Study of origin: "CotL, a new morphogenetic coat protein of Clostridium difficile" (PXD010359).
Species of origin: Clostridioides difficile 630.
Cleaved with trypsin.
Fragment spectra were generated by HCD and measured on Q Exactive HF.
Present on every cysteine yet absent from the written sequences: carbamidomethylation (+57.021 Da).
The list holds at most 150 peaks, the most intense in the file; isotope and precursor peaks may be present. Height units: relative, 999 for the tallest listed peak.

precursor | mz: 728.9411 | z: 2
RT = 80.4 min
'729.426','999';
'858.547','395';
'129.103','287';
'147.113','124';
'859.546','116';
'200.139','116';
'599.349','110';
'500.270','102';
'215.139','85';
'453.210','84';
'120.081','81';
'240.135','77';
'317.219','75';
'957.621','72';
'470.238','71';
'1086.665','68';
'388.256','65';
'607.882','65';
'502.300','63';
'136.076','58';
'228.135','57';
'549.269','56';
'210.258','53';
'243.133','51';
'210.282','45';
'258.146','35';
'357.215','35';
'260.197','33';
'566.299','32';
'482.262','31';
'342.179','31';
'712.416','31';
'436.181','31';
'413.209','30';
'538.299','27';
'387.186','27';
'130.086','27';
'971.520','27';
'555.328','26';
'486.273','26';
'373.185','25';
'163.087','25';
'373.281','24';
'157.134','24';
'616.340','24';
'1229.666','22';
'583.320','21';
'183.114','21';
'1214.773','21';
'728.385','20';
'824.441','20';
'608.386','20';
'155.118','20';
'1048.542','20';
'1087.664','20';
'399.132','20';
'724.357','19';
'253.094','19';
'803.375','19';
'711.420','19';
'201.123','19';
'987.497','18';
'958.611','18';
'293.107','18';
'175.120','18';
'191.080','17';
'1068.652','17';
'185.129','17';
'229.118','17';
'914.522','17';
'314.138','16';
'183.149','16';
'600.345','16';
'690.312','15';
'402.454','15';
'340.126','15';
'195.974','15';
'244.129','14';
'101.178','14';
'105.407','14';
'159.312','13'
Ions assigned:
- y1 +K, 147.113
- y2 +L, 260.197
- y3 +L, 373.281
- y8, 858.547
- y9 +V, 957.621
- y10 +E, 1086.665
- y11 +K, 1214.773
- y11^2+, 607.882
- b2 +IE, 243.133
- b4 +KE, 500.270
- b5 +V, 599.349
- b9, 971.520
- b9^2+, 486.273
- y1-H2O, 129.103
- y1-NH3, 130.086
- y10-H2O, 1068.652
- b4-H2O, 482.262
- a2, 215.139
- internal KEV, 357.215
- internal PFAG, 373.185
- internal EKE, 387.186
- immonium F, 120.081
- y11^2+ M+1, 608.386
- y8 M+1, 859.546
- y10 M+1, 1087.664
Ranked matches:
- IEKEVPFAGILLK: near certain
Modified residues: none; Precursor error: -1.7 ppm; Share of listed intensity explained: 41%; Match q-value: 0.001; Neutral mass: 1455.868 Da; Stretches of unproven order: I1-E2, P6-G9